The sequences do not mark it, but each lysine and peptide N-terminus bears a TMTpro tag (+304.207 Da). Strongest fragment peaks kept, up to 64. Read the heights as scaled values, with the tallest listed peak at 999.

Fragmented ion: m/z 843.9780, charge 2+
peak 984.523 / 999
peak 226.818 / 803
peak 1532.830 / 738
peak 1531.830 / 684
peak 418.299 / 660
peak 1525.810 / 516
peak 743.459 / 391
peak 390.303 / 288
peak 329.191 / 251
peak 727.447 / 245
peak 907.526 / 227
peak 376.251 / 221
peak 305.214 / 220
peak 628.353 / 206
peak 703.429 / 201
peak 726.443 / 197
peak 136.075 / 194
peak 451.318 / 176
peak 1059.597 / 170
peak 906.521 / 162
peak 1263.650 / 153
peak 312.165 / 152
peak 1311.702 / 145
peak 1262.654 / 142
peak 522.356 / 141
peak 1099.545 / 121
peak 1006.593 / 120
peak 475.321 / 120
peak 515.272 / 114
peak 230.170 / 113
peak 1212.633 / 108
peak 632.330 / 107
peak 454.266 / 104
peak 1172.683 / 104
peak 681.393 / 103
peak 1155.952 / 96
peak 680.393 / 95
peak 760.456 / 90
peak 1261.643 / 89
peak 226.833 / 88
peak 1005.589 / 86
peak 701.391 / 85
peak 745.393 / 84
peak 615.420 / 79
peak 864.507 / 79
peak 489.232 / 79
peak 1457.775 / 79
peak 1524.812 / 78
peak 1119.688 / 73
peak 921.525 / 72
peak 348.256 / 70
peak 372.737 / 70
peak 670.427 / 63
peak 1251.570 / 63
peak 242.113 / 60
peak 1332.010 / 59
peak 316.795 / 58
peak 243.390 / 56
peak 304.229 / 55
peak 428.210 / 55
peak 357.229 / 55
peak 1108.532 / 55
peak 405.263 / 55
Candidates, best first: {"AVLDGLGEIWPGR": 0.99}
Mods: only the fixed ones
Molecular formula: C71[13C]7H124N18[15N]2O21
Calculated mass: 1685.9425 Da
Error: -0.7 ppm
Explained intensity: 29%
Source protein: Uracil phosphoribosyltransferase (Bd1532, Q6MMU1)
Position in protein: 237-249
Taxon: Bdellovibrio bacteriovorus
Neutral mass: 1685.941 Da
Order not fixed by the main ion series: L6-E8, P11-R13
Peak annotations:
| m/z | ion |
|---|---|
| 305.21 | cleaved tag |
| 312.17 | y3-NH3 |
| 329.19 | y3 |
| 348.26 | a1 |
| 376.25 | b1 |
| 475.32 | b2 |
| 515.27 | y4 |
| 628.35 | y5 |
| 703.43 | b4 |
| 760.46 | b5 |
| 984.52 | y9 |
| 1059.60 | b8 |
| 1099.55 | y10 |
| 1172.68 | b9 |
| 1212.63 | y11 |
| 1311.70 | y12 |
Probable co-eluting peptide: IPVEYVLFPDEGHGFAK [z=3] - y1 451.32, y2 522.36, y4 726.44, b4 743.46, b5 906.52, b6 1005.59, y9 1261.64

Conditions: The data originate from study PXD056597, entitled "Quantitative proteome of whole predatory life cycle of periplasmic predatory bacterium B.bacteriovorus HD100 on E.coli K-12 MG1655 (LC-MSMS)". Sample source (organism): Bdellovibrio bacteriovorus HD100. Recorded for this sample: strain: HD100 and K-12 MG1655; material: cell pellet; genotype: wild type; medium: Ca/HEPES buffer. The digest was prepared with trypsin. These spectra were measured on Orbitrap Fusion Lumos.